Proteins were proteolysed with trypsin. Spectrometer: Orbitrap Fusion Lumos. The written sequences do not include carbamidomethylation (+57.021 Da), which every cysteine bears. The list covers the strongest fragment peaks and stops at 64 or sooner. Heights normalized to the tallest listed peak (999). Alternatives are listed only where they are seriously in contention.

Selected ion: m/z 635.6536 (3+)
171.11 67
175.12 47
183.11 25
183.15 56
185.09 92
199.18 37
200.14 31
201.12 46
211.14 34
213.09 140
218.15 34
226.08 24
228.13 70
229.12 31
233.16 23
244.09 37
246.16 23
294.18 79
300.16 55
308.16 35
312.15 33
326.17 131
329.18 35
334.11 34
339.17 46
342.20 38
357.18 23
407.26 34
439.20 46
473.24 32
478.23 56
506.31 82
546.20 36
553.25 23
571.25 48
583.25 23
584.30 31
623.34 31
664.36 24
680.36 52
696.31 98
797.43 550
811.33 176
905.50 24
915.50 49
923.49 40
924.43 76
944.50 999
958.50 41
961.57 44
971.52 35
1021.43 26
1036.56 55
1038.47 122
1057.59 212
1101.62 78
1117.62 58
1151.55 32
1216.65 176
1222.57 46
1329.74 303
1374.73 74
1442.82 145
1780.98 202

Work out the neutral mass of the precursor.
1903.939 Da, the result of (m/z minus 1.00728) times 3.

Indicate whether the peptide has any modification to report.
Nope.

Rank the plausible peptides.
GIEVQGVALNLDSMMEAK, 99%

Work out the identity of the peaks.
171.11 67 b2
175.12 47 none
183.11 25 none
183.15 56 none
185.09 92 none
199.18 37 none
200.14 31 y2-H2O
201.12 46 y2-NH3
211.14 34 none
213.09 140 none
218.15 34 y2
226.08 24 none
228.13 70 none
229.12 31 none
233.16 23 none
244.09 37 none
246.16 23 none
294.18 79 none
300.16 55 b3
308.16 35 none
312.15 33 none
326.17 131 none
329.18 35 y3-H2O
334.11 34 none
339.17 46 none
342.20 38 none
357.18 23 none
407.26 34 none
439.20 46 none
473.24 32 none
478.23 56 y4
506.31 82 none
546.20 36 none
553.25 23 none
571.25 48 none
583.25 23 none
584.30 31 b6
623.34 31 none
664.36 24 none
680.36 52 none
696.31 98 y6
797.43 550 none
811.33 176 y7
905.50 24 none
915.50 49 none
923.49 40 none
924.43 76 y8
944.50 999 none
958.50 41 none
961.57 44 none
971.52 35 none
1021.43 26 y9-NH3
1036.56 55 none
1038.47 122 y9
1057.59 212 none
1101.62 78 none
1117.62 58 none
1151.55 32 y10
1216.65 176 none
1222.57 46 y11
1329.74 303 none
1374.73 74 none
1442.82 145 none
1780.98 202 none

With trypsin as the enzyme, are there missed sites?
None present.

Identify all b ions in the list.
b2, b3 and b6.

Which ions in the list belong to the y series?
y2, y4, y6, y7, y8, y9, y10 and y11.